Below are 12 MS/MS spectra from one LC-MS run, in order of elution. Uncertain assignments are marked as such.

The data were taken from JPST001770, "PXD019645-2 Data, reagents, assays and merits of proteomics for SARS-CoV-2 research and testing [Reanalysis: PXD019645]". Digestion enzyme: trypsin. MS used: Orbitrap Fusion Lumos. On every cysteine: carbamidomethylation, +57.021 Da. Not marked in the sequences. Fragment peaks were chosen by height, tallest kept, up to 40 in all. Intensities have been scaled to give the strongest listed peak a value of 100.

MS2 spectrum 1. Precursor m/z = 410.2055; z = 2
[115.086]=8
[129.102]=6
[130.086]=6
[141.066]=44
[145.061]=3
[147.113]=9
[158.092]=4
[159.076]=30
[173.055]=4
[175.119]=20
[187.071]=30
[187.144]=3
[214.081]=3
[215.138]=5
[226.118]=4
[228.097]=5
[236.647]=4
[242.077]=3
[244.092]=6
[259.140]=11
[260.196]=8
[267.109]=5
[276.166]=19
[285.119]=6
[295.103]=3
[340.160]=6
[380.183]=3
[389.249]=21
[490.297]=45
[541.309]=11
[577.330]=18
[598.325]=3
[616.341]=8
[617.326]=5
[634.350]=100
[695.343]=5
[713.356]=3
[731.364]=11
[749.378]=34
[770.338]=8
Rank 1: not identified

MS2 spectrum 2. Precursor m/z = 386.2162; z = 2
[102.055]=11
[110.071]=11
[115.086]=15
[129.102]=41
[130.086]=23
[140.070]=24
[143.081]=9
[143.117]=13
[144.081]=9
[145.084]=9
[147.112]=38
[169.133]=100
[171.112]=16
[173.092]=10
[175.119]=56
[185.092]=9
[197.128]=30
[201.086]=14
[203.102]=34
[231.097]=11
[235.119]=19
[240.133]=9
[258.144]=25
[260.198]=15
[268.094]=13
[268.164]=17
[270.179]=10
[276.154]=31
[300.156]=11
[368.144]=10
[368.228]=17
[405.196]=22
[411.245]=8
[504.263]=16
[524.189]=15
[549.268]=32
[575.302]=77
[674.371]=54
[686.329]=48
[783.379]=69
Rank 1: PVAVEEK
Confidence: high, 90%
Precursor mass error: +0.6 ppm | Backbone bonds with an ion: 6 of 6 | Order not shown by the fragments: none
Annotated peaks: {"E immonium": 102.055, "y1-H2O": 129.102, "y1-NH3": 130.086, "internal VA-CO": 143.117, "y1": 147.112, "a2": 169.133, "internal VA": 171.112, "b2": 197.128, "y2-H2O": 258.144, "b3": 268.164, "internal VAV": 270.179, "y2": 276.154, "internal AVE": 300.156, "y3": 405.196, "y4": 504.263, "y5": 575.302, "y6": 674.371}

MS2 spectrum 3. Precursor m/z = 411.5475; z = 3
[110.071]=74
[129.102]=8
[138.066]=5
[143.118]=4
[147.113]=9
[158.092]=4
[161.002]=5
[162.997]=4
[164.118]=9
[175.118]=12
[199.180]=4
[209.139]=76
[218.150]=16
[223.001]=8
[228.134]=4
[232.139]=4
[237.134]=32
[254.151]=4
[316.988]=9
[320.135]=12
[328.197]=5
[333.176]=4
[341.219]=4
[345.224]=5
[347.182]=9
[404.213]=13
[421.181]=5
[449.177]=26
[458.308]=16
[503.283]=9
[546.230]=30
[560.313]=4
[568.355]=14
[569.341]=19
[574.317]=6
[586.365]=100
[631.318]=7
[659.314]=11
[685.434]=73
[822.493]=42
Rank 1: no reliable match

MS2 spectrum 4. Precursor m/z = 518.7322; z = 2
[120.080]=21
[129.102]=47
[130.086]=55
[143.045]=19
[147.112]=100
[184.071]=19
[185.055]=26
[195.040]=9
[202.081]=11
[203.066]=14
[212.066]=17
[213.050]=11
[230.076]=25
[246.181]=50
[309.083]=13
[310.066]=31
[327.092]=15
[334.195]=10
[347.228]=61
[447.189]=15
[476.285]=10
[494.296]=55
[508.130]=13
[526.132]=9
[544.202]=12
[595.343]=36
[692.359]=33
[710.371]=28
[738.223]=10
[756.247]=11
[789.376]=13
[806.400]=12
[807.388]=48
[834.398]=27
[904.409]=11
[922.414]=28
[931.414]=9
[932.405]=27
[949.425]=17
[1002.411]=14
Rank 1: not identified

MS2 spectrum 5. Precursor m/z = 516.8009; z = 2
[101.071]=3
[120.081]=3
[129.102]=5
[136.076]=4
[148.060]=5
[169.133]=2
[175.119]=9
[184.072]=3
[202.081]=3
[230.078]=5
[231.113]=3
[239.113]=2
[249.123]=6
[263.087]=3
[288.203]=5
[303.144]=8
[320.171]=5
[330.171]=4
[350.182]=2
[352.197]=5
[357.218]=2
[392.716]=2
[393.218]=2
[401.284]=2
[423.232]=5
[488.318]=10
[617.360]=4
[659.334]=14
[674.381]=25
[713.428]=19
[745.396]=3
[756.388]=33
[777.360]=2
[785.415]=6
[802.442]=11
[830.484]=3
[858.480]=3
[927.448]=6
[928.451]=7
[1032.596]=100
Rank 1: unknown
Part of the spectrum fits: NDQGESLIR (2+, m/z 516.26): y1 175.119, b2 230.078, y2 288.203, y3 401.284, y4 488.318, y5 617.360, y6 674.381, y7 802.442

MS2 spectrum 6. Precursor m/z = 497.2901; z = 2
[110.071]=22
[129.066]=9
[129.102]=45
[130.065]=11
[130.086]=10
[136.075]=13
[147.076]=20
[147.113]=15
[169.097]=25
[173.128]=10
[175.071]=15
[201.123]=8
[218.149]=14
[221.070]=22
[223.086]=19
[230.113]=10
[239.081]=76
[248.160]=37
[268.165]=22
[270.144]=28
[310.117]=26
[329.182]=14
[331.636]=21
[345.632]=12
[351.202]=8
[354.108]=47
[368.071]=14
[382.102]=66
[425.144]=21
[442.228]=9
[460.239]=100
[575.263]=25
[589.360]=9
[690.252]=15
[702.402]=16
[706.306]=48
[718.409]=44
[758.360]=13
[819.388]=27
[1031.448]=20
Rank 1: not identified

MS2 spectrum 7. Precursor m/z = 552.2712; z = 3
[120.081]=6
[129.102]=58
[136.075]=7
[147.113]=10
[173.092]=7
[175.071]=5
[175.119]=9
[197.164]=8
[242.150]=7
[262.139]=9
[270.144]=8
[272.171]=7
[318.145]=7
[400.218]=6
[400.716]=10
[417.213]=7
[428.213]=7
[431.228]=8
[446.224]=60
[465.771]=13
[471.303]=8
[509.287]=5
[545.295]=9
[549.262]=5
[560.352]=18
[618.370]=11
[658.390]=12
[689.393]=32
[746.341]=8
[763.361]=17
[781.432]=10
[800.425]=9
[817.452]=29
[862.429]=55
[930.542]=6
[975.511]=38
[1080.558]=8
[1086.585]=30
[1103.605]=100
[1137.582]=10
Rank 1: unidentified

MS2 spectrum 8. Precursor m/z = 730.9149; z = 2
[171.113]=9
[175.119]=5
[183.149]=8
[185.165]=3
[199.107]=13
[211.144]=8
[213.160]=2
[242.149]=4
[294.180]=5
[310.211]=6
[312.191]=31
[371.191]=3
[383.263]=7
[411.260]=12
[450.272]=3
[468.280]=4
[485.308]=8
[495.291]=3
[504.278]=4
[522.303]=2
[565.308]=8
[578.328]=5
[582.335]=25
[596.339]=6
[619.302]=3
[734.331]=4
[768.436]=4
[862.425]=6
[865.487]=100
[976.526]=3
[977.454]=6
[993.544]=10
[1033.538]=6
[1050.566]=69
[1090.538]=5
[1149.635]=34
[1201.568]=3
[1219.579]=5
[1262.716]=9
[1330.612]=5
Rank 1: no reliable match

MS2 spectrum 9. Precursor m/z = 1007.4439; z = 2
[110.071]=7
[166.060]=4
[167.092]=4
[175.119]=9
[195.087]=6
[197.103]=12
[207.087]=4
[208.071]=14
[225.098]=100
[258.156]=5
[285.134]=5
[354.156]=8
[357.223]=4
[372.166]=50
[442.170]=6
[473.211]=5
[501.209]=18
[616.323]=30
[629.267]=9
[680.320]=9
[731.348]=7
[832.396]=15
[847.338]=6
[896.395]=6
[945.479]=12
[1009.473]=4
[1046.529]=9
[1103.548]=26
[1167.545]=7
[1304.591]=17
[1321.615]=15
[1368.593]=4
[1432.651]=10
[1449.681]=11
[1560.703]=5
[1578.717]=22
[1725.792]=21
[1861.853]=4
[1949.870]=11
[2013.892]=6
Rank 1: unidentified

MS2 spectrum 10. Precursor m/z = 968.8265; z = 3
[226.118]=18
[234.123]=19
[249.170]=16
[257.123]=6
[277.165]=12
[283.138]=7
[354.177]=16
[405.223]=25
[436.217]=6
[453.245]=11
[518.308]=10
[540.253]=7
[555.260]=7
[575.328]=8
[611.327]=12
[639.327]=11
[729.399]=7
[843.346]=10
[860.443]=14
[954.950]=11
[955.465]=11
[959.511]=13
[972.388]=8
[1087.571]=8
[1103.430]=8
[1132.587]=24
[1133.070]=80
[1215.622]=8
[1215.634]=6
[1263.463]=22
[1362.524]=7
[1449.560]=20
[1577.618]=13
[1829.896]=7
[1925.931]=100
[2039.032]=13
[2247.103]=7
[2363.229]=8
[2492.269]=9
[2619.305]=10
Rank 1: unassigned

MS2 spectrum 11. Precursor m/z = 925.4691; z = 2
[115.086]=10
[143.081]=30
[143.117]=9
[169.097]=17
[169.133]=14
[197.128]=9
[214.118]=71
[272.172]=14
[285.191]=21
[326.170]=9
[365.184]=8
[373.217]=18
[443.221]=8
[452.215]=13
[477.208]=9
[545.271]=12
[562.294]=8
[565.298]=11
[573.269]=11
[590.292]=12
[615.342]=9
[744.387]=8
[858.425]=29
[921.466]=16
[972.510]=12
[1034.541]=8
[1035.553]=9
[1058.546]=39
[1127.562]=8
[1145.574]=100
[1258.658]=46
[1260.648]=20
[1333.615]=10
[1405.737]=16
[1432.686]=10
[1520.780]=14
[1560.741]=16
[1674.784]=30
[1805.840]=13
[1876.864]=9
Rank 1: unidentified

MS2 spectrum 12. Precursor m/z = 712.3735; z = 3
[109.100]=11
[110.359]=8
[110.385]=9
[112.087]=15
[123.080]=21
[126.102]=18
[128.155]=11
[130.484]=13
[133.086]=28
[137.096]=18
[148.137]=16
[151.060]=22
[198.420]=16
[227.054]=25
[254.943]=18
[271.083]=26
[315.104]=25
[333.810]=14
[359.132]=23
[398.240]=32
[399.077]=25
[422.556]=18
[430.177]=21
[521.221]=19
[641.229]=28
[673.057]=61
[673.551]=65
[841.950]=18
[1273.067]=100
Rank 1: none found